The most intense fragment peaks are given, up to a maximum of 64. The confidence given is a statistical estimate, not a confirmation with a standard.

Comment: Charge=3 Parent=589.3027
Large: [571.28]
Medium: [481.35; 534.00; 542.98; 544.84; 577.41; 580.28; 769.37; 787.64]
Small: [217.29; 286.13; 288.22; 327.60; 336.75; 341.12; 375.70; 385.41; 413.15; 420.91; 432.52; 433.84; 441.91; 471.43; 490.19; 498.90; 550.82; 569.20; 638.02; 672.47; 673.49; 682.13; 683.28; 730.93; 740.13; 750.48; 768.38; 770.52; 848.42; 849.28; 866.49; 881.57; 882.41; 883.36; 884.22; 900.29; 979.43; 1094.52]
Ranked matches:
1. (tmt)-ATS(ph)LPSLDTPGELR 70%
2. (tmt)-AT(ph)SLPSLDTPGELR 30%
From protein: Docking protein 3 (DOK3, Q7L591); Residues: 328-341; Taxon: Homo sapiens; Measured neutral mass: 1764.886 Da
Peaks accounted for (first sequence): 286.13: y5^2+, 288.22: y2, 336.75: y6^2+, 471.43: b3-H3PO4, 481.35: b7-H2O^2+, 490.19: b7^2+, 498.90: b8-H3PO4^2+, 534.00: y10-H2O^2+, 542.98: y10^2+, 569.20: b3, 571.28: y5, 672.47: y6, 673.49: y6 isotope, 730.93: b12-H2O^2+, 768.38: b6-H3PO4, 769.37: y7-H2O, 770.52: y7-H2O isotope, 787.64: b13-H2O^2+ or y7, 848.42: b6-H2O, 849.28: b6-H2O isotope, 866.49: b6, 881.57: b7-H3PO4, 882.41: y8-H2O, 883.36: y8-H2O isotope, 979.43: b7, 1094.52: b8

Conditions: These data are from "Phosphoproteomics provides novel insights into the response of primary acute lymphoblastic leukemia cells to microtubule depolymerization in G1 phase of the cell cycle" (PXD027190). Taxonomy: Homo sapiens. Recorded for this sample: strain: ALL-5 primary acute lymphoblastic leukemia cells; material: cells (G1 phase, elutriated); health: acute lymphoblastic leukemia; medium: Iscove's Modified Dulbecco's Medium with supplements; extract: phosphopeptide enriched (TiO2 and Fe-NTA). Digestion: trypsin. The instrument in this experiment was Orbitrap Fusion Lumos. Fragment tolerance: 0.5 m/z.